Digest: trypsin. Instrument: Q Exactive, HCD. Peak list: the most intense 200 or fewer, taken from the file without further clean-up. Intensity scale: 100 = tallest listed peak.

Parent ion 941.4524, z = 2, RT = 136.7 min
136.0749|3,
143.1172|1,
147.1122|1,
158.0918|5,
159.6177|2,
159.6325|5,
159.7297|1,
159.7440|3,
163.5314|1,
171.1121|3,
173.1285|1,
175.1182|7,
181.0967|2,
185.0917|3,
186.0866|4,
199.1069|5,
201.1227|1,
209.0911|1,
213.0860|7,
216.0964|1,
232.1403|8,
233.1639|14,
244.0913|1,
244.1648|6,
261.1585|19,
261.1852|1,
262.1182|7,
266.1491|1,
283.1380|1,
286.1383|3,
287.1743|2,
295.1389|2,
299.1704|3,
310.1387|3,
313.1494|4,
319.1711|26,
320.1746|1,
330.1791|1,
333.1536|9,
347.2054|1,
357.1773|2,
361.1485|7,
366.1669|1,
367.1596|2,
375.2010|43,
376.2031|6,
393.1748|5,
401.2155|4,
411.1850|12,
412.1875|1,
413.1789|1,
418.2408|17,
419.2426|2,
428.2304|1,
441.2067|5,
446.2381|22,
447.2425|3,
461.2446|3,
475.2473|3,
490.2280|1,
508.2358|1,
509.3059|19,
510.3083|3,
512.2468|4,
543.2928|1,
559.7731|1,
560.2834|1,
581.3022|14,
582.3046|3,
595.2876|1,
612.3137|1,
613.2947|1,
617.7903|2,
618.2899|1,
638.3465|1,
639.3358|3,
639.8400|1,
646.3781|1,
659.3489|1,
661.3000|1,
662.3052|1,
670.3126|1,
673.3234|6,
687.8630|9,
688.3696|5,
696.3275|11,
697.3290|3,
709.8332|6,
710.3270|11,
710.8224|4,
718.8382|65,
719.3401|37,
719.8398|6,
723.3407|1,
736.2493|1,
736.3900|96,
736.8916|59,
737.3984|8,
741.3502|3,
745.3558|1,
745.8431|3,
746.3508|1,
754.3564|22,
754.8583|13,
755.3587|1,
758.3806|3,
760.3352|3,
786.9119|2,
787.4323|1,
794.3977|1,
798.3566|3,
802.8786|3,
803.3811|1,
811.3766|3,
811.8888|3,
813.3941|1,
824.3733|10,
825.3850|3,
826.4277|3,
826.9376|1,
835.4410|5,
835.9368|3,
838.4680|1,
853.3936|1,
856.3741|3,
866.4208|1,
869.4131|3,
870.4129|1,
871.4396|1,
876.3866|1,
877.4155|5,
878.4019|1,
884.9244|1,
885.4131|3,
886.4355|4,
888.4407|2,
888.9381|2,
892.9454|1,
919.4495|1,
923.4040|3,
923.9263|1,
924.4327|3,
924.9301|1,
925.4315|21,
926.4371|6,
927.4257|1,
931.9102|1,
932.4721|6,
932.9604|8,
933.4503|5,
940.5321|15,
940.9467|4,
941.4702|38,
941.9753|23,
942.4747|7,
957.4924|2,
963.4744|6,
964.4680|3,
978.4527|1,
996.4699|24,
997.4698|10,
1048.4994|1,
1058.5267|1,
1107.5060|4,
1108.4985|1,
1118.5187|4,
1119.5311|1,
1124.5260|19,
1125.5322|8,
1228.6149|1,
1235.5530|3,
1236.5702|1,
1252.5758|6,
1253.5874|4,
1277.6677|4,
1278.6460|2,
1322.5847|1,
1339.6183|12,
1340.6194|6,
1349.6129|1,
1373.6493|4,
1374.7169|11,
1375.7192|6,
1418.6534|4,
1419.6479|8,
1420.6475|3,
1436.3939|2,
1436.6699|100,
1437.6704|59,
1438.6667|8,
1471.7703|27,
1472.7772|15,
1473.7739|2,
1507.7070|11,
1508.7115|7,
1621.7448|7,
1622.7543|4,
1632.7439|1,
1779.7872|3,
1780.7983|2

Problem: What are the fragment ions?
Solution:
- 175.1182: y1
- 232.1403: y2
- 319.1711: y3
- 418.2408: y4
- 581.3022: y5
- 696.3275: y6
- 925.4315: y8
- 996.4699: y9
- 1124.5260: y10
- 1252.5758: y11
- 1339.6183: y12
- 670.3126: y12^2
- 1436.6699: y13
- 718.8382: y13^2
- 1507.7070: y14
- 754.3564: y14^2
- 1621.7448: y15
- 811.3766: y15^2
- 261.1585: b2
- 375.2010: b3
- 446.2381: b4
- 543.2928: b5
- 758.3806: b7
- 886.4355: b8
- 1058.5267: b10
- 158.0918: y1-17
- 401.2155: y4-17
- 978.4527: y9-18
- 490.2280: y9-17^2
- 1107.5060: y10-17
- 1235.5530: y11-17
- 617.7903: y11-18^2
- 1322.5847: y12-17
- 1418.6534: y13-18
- 1419.6479: y13-17
- 709.8332: y13-18^2
- 710.3270: y13-17^2
- 745.3558: y14-18^2
- 745.8431: y14-17^2
- 428.2304: b4-18
- 612.3137: b6-18
- 613.2947: b6-17
- 741.3502: b7-17
- 869.4131: b8-17
- 1632.7439: b15-18
- 233.1639: a2
- 347.2054: a3
- 185.0917: internal-PS
- 186.0866: internal-NA
- 216.0964: internal-SQ
- 244.0913: internal-QD
- 262.1182: internal-FN
- 283.1380: internal-NAP
- 295.1389: internal-PSQ-18
- 313.1494: internal-PSQ
- 333.1536: internal-FNA
- 441.2067: internal-PSQQ
- 512.2468: internal-PSQQA
- 136.0749: immonium Y
- 320.1746: y3 13C
- 376.2031: b3 13C
- 419.2426: y4 13C
- 447.2425: b4 13C
- 582.3046: y5 13C
- 618.2899: y11-18^2 13C
- 697.3290: y6 13C
- 710.8224: y13-17^2 13C
- 719.3401: y13^2 13C
- 719.8398: y13^2 13C2
- 746.3508: y14-17^2 13C
- 754.8583: y14^2 13C
- 755.3587: y14^2 13C2
- 870.4129: b8-17 13C
- 926.4371: y8 13C
- 997.4698: y9 13C
- 1125.5322: y10 13C
- 1253.5874: y11 13C
- 1340.6194: y12 13C
- 1420.6475: y13-17 13C
- 1437.6704: y13 13C
- 1438.6667: y13 13C2
- 1508.7115: y14 13C
- 1622.7543: y15 13C

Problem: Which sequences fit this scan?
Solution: IFNAPSQQATQDYVSGR
Confidence: 99%